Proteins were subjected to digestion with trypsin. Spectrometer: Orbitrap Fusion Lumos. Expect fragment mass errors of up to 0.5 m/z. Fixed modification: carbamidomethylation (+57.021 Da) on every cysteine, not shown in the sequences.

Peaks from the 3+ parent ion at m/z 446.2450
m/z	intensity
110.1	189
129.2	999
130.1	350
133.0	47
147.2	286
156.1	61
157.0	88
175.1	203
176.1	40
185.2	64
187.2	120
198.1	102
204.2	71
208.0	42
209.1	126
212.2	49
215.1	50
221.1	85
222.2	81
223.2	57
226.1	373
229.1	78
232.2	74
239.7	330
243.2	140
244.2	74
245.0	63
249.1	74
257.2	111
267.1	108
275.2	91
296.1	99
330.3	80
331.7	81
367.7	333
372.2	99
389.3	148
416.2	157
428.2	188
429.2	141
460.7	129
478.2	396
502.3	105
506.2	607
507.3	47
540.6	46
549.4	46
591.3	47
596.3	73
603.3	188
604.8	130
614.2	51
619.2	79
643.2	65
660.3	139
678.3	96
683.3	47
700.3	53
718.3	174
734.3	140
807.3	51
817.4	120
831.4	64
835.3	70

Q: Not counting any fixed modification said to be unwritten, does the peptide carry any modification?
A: Yes, cyclisation to pyroglutamate on the N-terminus.

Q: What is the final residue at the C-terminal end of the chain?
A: Lysine [K].

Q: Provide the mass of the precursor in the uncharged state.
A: A neutral mass of 1335.713 Da follows from (m/z − 1.00728) × 3.

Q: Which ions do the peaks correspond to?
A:
110.1: Imm-H
129.2: y1-H2O+
147.2: y1+
185.2: b3++
212.2: a2+
257.2: y2-H2O+
275.2: y2+
367.7: b6++
372.2: y3-NH3+
389.3: y3+
416.2: y7++
478.2: a4+
502.3: y4+
506.2: b4+
507.3: b4+ iso1
549.4: y9++
603.3: y5+
619.2: b5+
718.3: y6+
734.3: b6+
817.4: b7-H2O+
831.4: y7+
835.3: b7+

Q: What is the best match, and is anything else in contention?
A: [Gln->pyro-Glu]-QKEHLDTLNKK
How sure: 99%

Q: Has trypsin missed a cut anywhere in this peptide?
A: 2 missed: after K2 and K10.

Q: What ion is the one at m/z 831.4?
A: The ion y7+ accounts for m/z 831.4: the last 7 residues (LDTLNKK), charge 1+.

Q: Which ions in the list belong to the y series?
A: y1, y2, y3, y4, y5, y6, y7 and y9.